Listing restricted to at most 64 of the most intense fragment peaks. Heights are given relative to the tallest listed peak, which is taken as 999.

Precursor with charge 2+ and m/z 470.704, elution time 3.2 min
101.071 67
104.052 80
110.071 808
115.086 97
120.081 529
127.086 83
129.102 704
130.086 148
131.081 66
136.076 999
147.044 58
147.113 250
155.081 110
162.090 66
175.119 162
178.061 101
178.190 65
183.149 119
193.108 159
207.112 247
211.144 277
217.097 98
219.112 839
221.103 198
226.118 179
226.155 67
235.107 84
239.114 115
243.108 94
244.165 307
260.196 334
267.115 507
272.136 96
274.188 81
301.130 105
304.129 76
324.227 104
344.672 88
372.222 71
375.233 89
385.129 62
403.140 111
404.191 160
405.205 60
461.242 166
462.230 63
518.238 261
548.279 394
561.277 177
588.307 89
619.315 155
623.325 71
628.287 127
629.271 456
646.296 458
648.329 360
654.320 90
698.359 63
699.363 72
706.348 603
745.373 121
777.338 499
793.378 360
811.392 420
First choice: YMQNC[Carbamidomethyl]PK
Confidence: almost certain
Calculated mass: 939.3943 Da; Bonds covered: 6 of 6; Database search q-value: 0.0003
Fragment ions:
| m/z | ion |
|---|---|
| 101.071 | imm(Q) |
| 104.052 | imm(M) |
| 129.102 | y1-18 |
| 130.086 | y1-17 |
| 136.076 | imm(Y) |
| 147.113 | y1 |
| 226.155 | y2-18 |
| 244.165 | y2 |
| 267.115 | a2 |
| 403.140 | QNC[Carbamidomethyl] internal |
| 404.191 | y3 |
| 518.238 | y4 |
| 629.271 | y5-17 |
| 646.296 | y5 |
| 777.338 | y6 |

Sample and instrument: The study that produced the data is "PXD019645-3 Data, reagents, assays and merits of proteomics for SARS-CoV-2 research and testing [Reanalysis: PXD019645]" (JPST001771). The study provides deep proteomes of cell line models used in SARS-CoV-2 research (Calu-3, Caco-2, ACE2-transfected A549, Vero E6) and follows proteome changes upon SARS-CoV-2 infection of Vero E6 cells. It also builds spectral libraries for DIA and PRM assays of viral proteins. Recorded for this sample: material: cells. Digestion protease: trypsin. Spectrometer: Orbitrap Fusion Lumos.